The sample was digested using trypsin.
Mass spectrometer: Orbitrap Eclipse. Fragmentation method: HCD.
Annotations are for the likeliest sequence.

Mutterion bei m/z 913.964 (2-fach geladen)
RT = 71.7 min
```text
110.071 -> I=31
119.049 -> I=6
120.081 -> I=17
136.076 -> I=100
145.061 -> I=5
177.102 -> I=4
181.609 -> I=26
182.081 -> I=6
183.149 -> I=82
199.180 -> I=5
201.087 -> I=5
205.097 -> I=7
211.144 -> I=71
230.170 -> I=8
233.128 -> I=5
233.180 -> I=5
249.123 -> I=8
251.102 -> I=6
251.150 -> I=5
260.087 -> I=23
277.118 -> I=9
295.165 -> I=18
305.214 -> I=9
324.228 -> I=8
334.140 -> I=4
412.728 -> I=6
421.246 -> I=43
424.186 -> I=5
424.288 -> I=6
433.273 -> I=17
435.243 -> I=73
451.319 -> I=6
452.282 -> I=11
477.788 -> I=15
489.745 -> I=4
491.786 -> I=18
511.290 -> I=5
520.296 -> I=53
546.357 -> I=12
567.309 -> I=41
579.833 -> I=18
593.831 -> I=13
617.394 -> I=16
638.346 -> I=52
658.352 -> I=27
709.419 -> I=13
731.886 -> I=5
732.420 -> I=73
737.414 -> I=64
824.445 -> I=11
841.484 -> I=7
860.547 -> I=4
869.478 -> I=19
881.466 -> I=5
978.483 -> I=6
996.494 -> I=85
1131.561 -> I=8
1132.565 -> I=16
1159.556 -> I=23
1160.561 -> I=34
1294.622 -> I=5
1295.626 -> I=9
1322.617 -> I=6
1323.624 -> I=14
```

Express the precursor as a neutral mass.
From (m/z − 1.00728) × 2 we get 1825.913 Da.

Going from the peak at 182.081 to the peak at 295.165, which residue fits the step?
The difference is 113.084, which corresponds to leucine or isoleucine (L/I), residue mass 113.084.

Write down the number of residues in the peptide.
It has 13 residues.

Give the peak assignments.
ion	m/z
y_1	182.081
y_2	295.165
b_1	452.282
b_2	567.309
b_3	638.346
b_4	737.414
b_5	824.445
b_6	881.466
b_7	996.494
b_8	1159.556
b_9	1322.617
b_7-H2O	978.483
a_1	424.288
a_4	709.419
a_8	1131.561
a_9	1294.622
internal-SGD	260.087
internal-PII	324.228
internal-YYP	424.186
F immonium	120.081
Y immonium	136.076
intact tag	305.214

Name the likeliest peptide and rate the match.
[+304.2071]-FDAVSGDYYPIIY
Confidence: very high, 99%
Competing matches: n/a

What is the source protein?
Putative lipid scramblase CLPTM1 (CLPTM1, O96005), residues 268 to 280.

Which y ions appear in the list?
y1 and y2.